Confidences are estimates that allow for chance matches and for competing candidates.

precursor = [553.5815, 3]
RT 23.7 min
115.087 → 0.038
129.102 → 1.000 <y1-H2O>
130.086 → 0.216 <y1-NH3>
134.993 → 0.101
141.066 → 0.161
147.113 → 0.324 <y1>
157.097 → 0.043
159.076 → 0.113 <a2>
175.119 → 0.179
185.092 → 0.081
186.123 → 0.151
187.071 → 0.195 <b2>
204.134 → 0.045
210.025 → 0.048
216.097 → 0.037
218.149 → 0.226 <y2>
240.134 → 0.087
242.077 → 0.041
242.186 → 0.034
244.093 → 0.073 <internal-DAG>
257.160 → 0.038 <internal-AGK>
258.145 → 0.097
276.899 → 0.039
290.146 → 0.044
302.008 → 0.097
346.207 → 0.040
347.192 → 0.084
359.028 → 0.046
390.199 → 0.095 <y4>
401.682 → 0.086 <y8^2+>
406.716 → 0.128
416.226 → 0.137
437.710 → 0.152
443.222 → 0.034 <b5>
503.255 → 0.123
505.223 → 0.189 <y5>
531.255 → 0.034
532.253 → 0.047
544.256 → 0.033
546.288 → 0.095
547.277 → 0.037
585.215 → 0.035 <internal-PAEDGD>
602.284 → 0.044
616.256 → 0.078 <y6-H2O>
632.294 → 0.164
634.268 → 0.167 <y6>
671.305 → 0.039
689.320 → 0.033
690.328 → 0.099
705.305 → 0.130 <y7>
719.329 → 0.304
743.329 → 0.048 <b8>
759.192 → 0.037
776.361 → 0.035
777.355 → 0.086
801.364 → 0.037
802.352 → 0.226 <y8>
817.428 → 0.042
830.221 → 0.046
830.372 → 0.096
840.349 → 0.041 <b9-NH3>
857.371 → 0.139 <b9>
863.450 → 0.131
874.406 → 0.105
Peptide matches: {"ADAGKDANNPAEDGDAK": "confident, 99%"}
Formula: C65H103N21O30 | Precursor mass error: +2.8 ppm | Matched intensity: 49% | Cleavages seen: 10 of 16 | Protein: Non-histone chromosomal protein HMG-17 (Hmgn2, P18437) | Protein positions: 60-76 | Protein's organism: Rattus norvegicus | Observed mass: 1657.723 Da | Stretches of unproven order: A1-D2, A3-K5, D6-N8, G14-D15

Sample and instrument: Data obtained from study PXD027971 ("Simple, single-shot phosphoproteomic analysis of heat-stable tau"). The study's record names Macaca mulatta and Rattus norvegicus. Sample details: material: dorsolateral prefrontal cortex; time: 25.3 years of age; age group: aged; extract: heat-stable fraction, total lysate (unenriched). The proteins had been digested by trypsin. MS used: Q Exactive.